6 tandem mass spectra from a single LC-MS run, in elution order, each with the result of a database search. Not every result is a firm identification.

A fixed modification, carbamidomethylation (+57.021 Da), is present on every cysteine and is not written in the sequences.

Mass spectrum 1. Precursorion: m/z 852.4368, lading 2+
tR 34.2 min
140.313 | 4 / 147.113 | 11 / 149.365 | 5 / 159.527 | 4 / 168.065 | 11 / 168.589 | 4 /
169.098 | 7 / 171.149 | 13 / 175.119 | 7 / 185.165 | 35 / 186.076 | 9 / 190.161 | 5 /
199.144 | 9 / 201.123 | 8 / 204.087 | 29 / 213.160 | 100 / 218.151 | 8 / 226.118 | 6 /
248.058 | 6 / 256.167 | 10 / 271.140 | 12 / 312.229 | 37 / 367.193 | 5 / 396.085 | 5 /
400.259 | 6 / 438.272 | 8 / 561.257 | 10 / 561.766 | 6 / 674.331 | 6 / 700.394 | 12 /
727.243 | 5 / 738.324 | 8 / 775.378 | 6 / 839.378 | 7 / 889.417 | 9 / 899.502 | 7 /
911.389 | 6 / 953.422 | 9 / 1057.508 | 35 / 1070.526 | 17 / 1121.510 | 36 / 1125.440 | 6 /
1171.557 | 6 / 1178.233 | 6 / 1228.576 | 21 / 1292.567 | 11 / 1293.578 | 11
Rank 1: VLVVGNPANTNCM[Oxidation]VAK selected as M+1
Probability correct: 0.98
Next best: none in contention
Theoretical neutral mass: 1701.8542 Da
Bond coverage: 9 of 15
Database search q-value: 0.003
Marked peaks: {"147.113": "y1", "218.151": "y2", "738.324": "y6", "839.378": "y7", "953.422": "y8", "1121.510": "y10", "561.257": "y10²⁺", "1292.567": "y12", "213.160": "b2", "312.229": "b3", "201.123": "y2-NH3", "400.259": "y4-CH4SO", "674.331": "y6-CH4SO", "775.378": "y7-CH4SO", "889.417": "y8-CH4SO", "1057.508": "y10-CH4SO", "1171.557": "y11-CH4SO", "1228.576": "y12-CH4SO", "185.165": "a2", "169.098": "internal PA", "171.149": "internal VV-CO", "199.144": "internal VV", "256.167": "internal VVG", "271.140": "internal VGN", "1293.578": "y12 iso1"}

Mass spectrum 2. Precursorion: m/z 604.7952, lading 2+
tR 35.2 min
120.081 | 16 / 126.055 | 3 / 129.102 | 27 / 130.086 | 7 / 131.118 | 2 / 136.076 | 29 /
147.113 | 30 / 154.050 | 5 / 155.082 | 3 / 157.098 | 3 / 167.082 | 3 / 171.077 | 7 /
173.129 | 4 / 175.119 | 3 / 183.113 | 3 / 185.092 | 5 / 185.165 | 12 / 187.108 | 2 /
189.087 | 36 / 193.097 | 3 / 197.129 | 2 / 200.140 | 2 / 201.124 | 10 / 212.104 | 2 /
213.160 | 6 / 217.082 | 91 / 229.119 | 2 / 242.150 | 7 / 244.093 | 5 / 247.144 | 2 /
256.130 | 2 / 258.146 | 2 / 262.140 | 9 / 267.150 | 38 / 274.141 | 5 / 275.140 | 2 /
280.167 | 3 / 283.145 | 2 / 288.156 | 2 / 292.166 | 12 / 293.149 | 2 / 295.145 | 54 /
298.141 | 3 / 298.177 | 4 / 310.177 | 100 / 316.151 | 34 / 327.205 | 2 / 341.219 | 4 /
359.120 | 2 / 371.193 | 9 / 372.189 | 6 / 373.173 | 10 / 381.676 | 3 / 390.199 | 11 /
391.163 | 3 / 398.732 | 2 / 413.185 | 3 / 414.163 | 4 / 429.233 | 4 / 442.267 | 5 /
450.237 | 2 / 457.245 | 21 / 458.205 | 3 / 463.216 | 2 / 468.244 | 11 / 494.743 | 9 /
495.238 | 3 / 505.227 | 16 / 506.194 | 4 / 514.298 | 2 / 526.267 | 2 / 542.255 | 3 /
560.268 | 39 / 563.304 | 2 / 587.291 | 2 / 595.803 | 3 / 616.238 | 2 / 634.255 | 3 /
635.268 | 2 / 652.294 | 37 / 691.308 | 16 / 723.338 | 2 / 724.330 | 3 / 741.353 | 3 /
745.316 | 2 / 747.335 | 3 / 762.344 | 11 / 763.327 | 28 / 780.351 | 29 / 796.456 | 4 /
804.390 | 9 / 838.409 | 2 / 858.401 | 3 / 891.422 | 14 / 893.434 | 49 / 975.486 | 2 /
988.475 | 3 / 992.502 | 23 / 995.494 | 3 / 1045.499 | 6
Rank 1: SEVLQFDQN[Deamidated]K
Probability correct: 0.99
Next best: none in contention
Theoretical neutral mass: 1207.5721 Da
Error: +3.1 ppm
Bond coverage: 8 of 9
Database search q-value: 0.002
Marked peaks: {"147.113": "y1", "262.140": "y2", "390.199": "y3", "505.227": "y4", "652.294": "y5", "780.351": "y6", "893.434": "y7", "992.502": "y8", "217.082": "b2", "316.151": "b3", "429.233": "b4", "129.102": "y1-H2O", "130.086": "y1-NH3", "372.189": "y3-H2O", "373.173": "y3-NH3", "635.268": "y5-NH3", "762.344": "y6-H2O", "763.327": "y6-NH3", "381.676": "y6-H2O²⁺", "975.486": "y8-NH3", "298.141": "b3-H2O", "189.087": "a2", "288.156": "a3", "185.165": "internal VL-CO", "201.124": "internal EV-CO", "213.160": "internal VL", "229.119": "internal EV", "242.150": "internal LQ", "244.093": "internal DQ", "341.219": "internal VLQ", "359.120": "internal DQN[Deamidated]", "391.163": "internal QFD", "120.081": "imm. F"}

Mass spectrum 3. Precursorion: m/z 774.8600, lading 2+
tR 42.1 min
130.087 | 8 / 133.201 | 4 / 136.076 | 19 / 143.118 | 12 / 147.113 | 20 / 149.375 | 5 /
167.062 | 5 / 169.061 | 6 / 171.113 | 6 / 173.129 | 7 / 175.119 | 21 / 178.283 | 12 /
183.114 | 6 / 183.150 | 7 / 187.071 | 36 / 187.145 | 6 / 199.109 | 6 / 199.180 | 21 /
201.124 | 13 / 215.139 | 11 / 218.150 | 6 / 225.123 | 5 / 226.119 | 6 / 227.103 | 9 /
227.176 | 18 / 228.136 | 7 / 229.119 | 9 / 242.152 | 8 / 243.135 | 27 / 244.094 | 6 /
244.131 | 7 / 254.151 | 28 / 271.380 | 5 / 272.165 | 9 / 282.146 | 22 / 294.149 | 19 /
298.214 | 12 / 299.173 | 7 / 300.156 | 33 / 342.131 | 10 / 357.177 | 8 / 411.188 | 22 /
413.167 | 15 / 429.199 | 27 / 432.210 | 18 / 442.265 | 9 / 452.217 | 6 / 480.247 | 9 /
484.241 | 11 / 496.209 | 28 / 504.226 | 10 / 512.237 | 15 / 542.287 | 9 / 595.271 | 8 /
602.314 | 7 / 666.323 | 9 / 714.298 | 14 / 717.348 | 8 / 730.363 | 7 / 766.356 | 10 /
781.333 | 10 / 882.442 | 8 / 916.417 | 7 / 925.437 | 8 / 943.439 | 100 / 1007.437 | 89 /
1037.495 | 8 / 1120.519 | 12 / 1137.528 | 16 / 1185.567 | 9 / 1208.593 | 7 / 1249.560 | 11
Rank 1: EGIELPEN[Deamidated]AVSDM[Oxidation]K
Probability correct: 0.98
Next best: none in contention
Theoretical neutral mass: 1547.7025 Da
Error: +1.9 ppm
Bond coverage: 10 of 13
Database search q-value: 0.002
Marked peaks: {"147.113": "y1", "294.149": "y2", "496.209": "y4", "595.271": "y5", "666.323": "y6", "781.333": "y7", "1007.437": "y9", "504.226": "y9²⁺", "1120.519": "y10", "1249.560": "y11", "187.071": "b2", "300.156": "b3", "429.199": "b4", "542.287": "b5", "130.087": "y1-NH3", "432.210": "y4-CH4SO", "602.314": "y6-CH4SO", "943.439": "y9-CH4SO", "1185.567": "y11-CH4SO", "169.061": "b2-H2O", "282.146": "b3-H2O", "411.188": "b4-H2O", "272.165": "a3", "766.356": "precursor-NH3²⁺", "342.131": "internal PEN[Deamidated]", "413.167": "internal PEN[Deamidated]A", "512.237": "internal PEN[Deamidated]AV"}

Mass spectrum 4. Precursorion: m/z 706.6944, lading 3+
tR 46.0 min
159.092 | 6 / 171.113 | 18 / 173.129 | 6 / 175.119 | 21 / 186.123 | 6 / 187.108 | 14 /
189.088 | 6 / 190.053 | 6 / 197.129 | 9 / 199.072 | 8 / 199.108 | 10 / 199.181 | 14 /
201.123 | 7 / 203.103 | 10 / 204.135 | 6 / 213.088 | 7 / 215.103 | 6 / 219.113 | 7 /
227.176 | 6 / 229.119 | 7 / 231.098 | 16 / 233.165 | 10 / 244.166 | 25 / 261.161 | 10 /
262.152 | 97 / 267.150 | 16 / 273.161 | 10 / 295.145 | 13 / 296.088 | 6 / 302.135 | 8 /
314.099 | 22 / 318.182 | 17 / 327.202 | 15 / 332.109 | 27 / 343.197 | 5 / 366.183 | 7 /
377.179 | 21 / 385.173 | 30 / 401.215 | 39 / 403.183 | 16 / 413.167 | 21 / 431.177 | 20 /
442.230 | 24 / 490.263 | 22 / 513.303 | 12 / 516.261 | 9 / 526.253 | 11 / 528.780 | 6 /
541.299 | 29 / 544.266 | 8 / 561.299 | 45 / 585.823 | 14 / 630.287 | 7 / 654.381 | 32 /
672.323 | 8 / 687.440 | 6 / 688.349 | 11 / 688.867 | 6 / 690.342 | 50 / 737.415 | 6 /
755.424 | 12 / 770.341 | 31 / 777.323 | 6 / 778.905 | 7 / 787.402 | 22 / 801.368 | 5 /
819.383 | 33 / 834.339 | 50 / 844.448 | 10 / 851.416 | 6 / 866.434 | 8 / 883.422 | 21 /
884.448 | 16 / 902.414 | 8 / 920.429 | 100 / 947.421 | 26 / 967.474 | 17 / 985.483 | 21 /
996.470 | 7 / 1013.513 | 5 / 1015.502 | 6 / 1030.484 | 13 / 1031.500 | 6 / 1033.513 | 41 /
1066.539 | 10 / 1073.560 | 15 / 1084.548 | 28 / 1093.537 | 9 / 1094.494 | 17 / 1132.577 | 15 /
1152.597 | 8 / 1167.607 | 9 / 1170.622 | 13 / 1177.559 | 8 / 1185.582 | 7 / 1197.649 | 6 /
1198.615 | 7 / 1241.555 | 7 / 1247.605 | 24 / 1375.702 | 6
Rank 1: ESN[Deamidated]VLPTKEVIAEESVESR selected as M+1
Probability correct: 0.30
Next best: none in contention
Marked peaks: {"175.119": "y1", "262.152": "y2", "490.263": "y4", "1247.605": "y11", "1375.702": "y12", "688.349": "y12²⁺", "787.402": "y14²⁺", "332.109": "b3", "431.177": "b4", "544.266": "b5", "778.905": "y14-NH3²⁺", "199.072": "b2-H2O", "314.099": "b3-H2O", "413.167": "b4-H2O", "526.253": "b5-H2O", "189.088": "a2", "403.183": "a4", "302.135": "internal SN[Deamidated]V", "327.202": "internal PTK"}

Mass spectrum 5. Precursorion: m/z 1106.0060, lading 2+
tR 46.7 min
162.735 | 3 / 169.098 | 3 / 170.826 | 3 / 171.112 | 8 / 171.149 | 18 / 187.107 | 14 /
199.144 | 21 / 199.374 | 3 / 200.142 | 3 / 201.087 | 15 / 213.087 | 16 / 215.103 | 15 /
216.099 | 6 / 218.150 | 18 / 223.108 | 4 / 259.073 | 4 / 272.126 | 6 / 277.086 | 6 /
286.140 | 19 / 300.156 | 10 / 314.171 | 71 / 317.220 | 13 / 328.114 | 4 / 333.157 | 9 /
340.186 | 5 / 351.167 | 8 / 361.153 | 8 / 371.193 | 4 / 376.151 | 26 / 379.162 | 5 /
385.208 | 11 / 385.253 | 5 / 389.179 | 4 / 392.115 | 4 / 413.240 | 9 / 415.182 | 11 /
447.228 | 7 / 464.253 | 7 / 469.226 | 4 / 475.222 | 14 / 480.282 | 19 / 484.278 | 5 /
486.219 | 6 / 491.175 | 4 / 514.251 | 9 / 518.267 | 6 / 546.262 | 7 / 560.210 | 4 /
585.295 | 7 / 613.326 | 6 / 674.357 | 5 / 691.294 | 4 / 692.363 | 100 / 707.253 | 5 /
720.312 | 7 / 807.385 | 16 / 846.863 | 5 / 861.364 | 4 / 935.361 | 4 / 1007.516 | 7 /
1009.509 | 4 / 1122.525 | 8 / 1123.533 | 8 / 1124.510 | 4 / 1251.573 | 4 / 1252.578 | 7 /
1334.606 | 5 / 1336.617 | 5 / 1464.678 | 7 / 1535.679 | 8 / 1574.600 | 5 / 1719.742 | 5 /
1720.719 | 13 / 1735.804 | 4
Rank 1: VVDVAEAEM[Oxidation]EN[Deamidated]SLDPDYVAK
Probability correct: 0.90
Next best: none in contention
Theoretical neutral mass: 2209.9937 Da
Error: +1.7 ppm
Bond coverage: 13 of 19
Marked peaks: {"218.150": "y2", "317.220": "y3", "480.282": "y4", "692.363": "y6", "807.385": "y7", "1007.516": "y9", "1122.525": "y10", "1251.573": "y11", "199.144": "b2", "314.171": "b3", "413.240": "b4", "484.278": "b5", "613.326": "b6", "674.357": "y6-H2O", "1334.606": "y12-CH4SO", "691.294": "y12-NH3²⁺", "171.149": "a2", "171.112": "internal VA", "187.107": "internal VD-CO", "201.087": "internal AE", "213.087": "internal DP", "215.103": "internal VD", "259.073": "internal EM[Oxidation]-H2O", "272.126": "internal AEA", "277.086": "internal EM[Oxidation]", "286.140": "internal DVA", "300.156": "internal VAE", "328.114": "internal DPD", "371.193": "internal VAEA", "376.151": "internal PDY", "385.208": "internal VDVA", "392.115": "internal M[Oxidation]EN[Deamidated]", "415.182": "internal DVAE", "475.222": "internal PDYV", "491.175": "internal DPDY", "1123.533": "y10 iso1", "1252.578": "y11 iso1"}

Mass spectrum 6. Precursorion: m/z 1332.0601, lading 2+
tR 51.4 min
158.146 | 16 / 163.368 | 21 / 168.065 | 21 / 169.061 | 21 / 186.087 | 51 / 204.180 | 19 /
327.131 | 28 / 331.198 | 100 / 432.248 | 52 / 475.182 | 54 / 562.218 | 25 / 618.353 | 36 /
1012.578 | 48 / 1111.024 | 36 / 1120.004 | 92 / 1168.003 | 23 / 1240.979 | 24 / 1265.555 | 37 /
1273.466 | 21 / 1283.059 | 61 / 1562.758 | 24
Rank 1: GQEGYDPDFDEESTMVEDSVTPSK selected as M+1
Probability correct: 0.60
Next best: none in contention
Marked peaks: {"331.198": "y3", "432.248": "y4", "618.353": "y6", "186.087": "b2", "169.061": "b2-NH3", "475.182": "internal DPDF"}

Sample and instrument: Recorded for this sample: organism: Pseudodiploria clivosa; material: coral nubbin (tissue with skeleton). enzyme=trypsin. Data acquired on Orbitrap Fusion Lumos.